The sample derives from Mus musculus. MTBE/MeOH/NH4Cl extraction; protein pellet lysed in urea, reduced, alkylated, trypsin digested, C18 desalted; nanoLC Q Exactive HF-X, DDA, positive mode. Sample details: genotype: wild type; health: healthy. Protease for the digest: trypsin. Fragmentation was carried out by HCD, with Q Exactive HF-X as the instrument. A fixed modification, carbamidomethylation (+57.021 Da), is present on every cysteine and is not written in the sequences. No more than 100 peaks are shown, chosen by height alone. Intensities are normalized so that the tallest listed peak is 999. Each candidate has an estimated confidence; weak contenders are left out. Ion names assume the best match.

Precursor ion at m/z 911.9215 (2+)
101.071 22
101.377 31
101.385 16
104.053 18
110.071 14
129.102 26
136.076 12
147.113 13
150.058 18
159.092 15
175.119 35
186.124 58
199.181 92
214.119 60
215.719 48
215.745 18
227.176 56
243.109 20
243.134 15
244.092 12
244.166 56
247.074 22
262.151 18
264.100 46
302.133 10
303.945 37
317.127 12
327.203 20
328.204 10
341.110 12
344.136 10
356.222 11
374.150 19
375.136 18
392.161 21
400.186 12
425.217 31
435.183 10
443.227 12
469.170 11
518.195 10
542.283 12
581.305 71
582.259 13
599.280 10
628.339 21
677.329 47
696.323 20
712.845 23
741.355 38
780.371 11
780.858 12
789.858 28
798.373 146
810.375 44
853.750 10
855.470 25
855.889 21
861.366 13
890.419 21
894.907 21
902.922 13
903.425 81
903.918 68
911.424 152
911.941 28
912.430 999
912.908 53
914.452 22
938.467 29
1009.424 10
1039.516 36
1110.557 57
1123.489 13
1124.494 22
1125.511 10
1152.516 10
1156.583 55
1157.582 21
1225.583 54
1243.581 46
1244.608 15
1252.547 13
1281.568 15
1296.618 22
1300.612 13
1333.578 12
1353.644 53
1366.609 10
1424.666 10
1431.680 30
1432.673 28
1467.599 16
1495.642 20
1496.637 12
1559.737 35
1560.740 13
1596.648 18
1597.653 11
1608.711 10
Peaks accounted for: [(150.058, "y1"), (264.100, "y2"), (392.161, "y3"), (1152.516, "y10"), (1281.568, "y11"), (1467.599, "y13"), (1596.648, "y14"), (227.176, "b2"), (356.222, "b3"), (542.283, "b5"), (914.452, "b8"), (1156.583, "b10"), (1431.680, "b13"), (1559.737, "b14"), (780.371, "b14++"), (247.074, "y2-NH3"), (374.150, "y3-H2O"), (375.136, "y3-NH3"), (199.181, "a2"), (902.922, "precursor-H2O++"), (317.127, "internal-GMQ"), (101.071, "imm. Q"), (104.053, "imm. M"), (1157.582, "b10 iso1"), (1432.673, "b13 iso1"), (1560.740, "b14 iso1"), (1597.653, "y14 iso1")]
Peptide candidates:
* LLEGEESRLESGMQNM [99%]
Modified residues: none | Theoretical neutral mass: 1821.8237 Da | Precursor mass error: +2.6 ppm | Bond coverage: 9 of 15 | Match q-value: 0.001 | Source protein: Keratin, type II cytoskeletal 8 (Krt8, P11679) | Location: 400-415 | Organism: Mus musculus | Neutral mass: 1821.828 Da | Specificity: one end was not made by the enzyme